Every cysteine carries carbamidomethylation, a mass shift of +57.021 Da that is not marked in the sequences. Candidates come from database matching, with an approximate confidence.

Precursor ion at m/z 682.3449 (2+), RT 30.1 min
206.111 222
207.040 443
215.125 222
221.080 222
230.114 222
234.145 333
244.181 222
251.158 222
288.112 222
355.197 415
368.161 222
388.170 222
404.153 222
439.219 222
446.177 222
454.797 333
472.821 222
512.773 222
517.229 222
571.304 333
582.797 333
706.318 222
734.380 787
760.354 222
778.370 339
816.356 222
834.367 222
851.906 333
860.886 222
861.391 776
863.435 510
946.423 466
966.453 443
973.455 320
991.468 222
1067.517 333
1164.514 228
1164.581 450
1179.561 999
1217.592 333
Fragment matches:
234.145 → y2
355.197 → b4-H2O
734.380 → y6
863.435 → y7
973.455 → y8-H2O
991.468 → y8
1179.561 → y10
1217.592 → b11
Candidate: AISTQEYSHISK (high, 99%)
PTMs: none; Bonds covered: 6 of 11; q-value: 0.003

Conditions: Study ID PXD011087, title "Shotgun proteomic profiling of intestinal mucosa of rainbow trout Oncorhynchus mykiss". Sample from Oncorhynchus mykiss. Sample details: material: posterior intestinal mucosa; treatment: mock exposure (sterile tryptic soya broth); time: 3 days post exposure; extract: FASP tryptic digest. Digestion was done with trypsin. Acquisition instrument: TripleTOF 5600.